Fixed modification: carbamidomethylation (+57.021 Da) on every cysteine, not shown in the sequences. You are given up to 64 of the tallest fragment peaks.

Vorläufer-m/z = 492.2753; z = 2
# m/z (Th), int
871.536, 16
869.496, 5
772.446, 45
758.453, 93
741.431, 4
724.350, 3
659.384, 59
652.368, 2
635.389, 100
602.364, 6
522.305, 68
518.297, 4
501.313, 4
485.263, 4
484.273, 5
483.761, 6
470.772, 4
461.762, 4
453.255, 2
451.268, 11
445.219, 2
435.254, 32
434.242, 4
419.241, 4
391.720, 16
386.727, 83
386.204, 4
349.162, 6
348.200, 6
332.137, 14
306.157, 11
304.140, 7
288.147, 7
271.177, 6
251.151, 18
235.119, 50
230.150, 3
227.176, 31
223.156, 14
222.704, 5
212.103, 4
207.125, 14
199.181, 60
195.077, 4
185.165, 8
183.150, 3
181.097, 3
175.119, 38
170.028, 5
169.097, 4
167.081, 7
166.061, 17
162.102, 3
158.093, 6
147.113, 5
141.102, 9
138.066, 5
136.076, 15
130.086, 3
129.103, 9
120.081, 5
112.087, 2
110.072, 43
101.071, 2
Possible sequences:
#1 [Carbamyl]-APHLAYLR (secure, 99%)
PTMs: carbamylation on the N-terminus
Chemical formula: C45H70N14O11
Calculated mass: 982.5348 Da
Precursor mass error: +1.2 ppm
Explained intensity: 55%
Cleavages seen: 6 of 7
Measured neutral mass: 982.536 Da
Marked peaks:
- Imm-H, 110.072
- Imm-R-NH3, 112.087
- Imm-Y, 136.076
- y1-NH3, 158.093
- y1, 175.119
- internal PH-CO, 207.125
- b2, 212.103
- internal HL-CO, 223.156
- internal PH, 235.119
- internal HL, 251.151
- y2-NH3, 271.177
- b3, 349.162
- y6^2, 386.727
- internal PHLA, 419.241
- y3-NH3, 434.242
- y7^2, 435.254
- y3, 451.268
- precursor-NH3^2, 483.761
- y4, 522.305
- y5, 635.389
- y6, 772.446
- y7, 869.496

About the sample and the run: Organism of origin: Homo sapiens. Experimental condition: material: liver tissue; method: LC-MS/MS, Q Exactive HF. Peptides were produced with trypsin as the protease. Peptide fragmentation: HCD.